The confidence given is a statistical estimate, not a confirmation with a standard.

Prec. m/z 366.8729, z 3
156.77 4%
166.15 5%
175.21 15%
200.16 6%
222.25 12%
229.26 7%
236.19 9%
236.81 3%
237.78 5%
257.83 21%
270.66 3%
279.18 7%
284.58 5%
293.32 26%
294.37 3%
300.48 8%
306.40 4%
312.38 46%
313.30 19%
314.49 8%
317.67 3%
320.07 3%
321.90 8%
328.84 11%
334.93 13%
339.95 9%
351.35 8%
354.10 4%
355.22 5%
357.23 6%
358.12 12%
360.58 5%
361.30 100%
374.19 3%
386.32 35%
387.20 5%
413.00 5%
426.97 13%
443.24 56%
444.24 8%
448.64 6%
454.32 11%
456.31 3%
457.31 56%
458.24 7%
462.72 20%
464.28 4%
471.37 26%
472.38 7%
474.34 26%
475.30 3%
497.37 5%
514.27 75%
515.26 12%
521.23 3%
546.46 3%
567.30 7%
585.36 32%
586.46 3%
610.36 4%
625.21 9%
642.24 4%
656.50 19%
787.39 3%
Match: [TMT6plex]-GVAQAMHR (99%)
Modified residues: a TMT 6/10/11-plex tag on the N-terminus; Elemental formula: C43[13C]4H80N15[15N]O12S; Theoretical neutral mass: 1097.5967 Da; Share of listed intensity explained: 66%; Cleavages seen: 6 of 7; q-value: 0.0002; From protein: Sel1 repeat family protein (PAPYR_2191, A0ABQ8UR09); Taxon: Paratrimastix pyriformis; Measured neutral mass: 1097.597 Da; Order not shown by the fragments: G1-V2
Peak labels: 175.21 [y1]; 222.25 [y3²⁺]; 257.83 [y4²⁺]; 293.32 [b4²⁺]; 312.38 [y2]; 321.90 [y5²⁺]; 328.84 [b5²⁺]; 357.23 [y6²⁺]; 361.30 [prec-H2O³⁺]; 386.32 [b2]; 387.20 [b2+i]; 443.24 [y3]; 444.24 [y3+i]; 457.31 [b3]; 458.24 [b3+i]; 462.72 [b7²⁺]; 514.27 [y4]; 515.26 [y4+i]; 585.36 [b4]; 586.46 [b4+i]; 656.50 [b5]; 787.39 [b6]

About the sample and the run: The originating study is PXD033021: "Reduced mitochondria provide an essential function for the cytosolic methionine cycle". Organism: Paratrimastix pyriformis. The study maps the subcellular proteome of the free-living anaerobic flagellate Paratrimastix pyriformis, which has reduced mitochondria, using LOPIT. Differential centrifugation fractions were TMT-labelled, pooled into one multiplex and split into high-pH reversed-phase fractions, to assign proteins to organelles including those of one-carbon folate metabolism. Recorded for this sample: material: cells; tmt channels: differential centrifugation subcellular fractions (LOPIT). Protease: trypsin. Spectra were recorded on Orbitrap Fusion using CID fragmentation. MS2 resolution: low (0.5 m/z tolerance).